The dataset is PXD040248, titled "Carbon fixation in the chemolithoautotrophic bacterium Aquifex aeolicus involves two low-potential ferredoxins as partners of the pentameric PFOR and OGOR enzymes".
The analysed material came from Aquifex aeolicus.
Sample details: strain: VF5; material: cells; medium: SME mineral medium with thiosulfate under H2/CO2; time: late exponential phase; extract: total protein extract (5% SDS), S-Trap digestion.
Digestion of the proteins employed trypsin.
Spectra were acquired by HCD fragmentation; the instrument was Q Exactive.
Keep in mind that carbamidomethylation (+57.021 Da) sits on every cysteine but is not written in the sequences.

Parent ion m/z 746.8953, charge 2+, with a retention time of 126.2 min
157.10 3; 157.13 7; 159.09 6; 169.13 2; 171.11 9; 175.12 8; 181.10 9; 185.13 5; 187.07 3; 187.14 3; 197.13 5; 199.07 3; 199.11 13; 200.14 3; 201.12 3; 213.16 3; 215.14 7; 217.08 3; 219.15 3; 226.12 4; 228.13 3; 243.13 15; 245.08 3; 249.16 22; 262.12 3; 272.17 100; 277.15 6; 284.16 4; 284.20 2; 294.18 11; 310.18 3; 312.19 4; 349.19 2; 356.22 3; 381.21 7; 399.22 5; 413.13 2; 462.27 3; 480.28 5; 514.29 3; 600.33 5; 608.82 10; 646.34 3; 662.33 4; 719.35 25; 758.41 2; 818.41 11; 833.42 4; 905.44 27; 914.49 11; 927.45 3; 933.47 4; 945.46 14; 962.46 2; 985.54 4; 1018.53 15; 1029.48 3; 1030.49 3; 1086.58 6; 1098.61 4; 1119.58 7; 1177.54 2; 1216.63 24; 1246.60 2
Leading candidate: YLPTLSVGFQDPR
Confidence in the match: confident
Mods: none
Elemental formula: C69H105N17O20
Precursor error: +2.6 ppm
Bonds covered: 9 of 12
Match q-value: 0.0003
Source protein: Polyamine aminopropyltransferase 1 (speE1, O66473)
Residues: 120-132
Species: Aquifex aeolicus
Observed mass: 1491.776 Da
Order not shown by the fragments: Y1-L2, F9-D11
Peak assignments: 175.12: y1, 272.17: y2, 662.33: y5, 719.35: y6, 818.41: y7, 905.44: y8, 1018.53: y9, 1119.58: y10, 1216.63: y11, 608.82: y11^2, 277.15: b2, 249.16: a2, 157.10: int VG, 171.11: int PT-CO, 181.10: int PT-H2O, 187.14: int TL-CO, 197.13: int TL-H2O, 199.11: int PT, 201.12: int LS, 215.14: int TL, 294.18: int LPT-H2O, 312.19: int LPT, 399.22: int PTLS